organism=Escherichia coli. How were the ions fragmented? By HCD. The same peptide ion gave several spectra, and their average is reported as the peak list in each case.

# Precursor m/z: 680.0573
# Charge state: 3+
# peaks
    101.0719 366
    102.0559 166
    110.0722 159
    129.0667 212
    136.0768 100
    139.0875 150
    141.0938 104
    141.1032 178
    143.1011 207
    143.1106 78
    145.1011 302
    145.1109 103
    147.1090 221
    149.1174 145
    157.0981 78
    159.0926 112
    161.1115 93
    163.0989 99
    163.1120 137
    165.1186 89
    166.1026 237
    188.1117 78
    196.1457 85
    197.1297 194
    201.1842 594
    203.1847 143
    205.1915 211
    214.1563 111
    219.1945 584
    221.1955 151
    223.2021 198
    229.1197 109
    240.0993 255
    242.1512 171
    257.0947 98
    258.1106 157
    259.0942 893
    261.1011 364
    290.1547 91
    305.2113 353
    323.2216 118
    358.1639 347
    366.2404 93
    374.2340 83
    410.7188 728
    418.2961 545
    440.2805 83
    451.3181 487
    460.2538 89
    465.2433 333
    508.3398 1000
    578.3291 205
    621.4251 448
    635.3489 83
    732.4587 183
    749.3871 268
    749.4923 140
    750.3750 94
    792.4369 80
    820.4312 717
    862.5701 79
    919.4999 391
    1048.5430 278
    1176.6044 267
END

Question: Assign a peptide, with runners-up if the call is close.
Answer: [iTRAQ8plex]-C[Carbamidomethyl]IGNAVEQIQLGK[iTRAQ8plex]
Chance of being right: 0.99
Alternatives: none close

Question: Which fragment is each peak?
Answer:
* 451.3181 = y_1
* 508.3398 = y_2
* 621.4251 = y_3
* 749.4923 = y_4
* 862.5701 = y_5
* 465.2433 = b_1
* 578.3291 = b_2
* 635.3489 = b_3
* 749.3871 = b_4
* 820.4312 = b_5
* 919.4999 = b_6
* 1048.5430 = b_7
* 1176.6044 = b_8
* 732.4587 = y_4-NH3
* 792.4369 = a_5
* 101.0719 = imm(Q)
* 102.0559 = imm(E)
* 305.2113 = intact tag

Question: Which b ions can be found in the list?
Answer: b1, b2, b3, b4, b5, b6, b7 and b8.

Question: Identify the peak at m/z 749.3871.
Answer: m/z 749.3871 is due to b_4, that is, the first 4 residues (CIGN), charge 1+.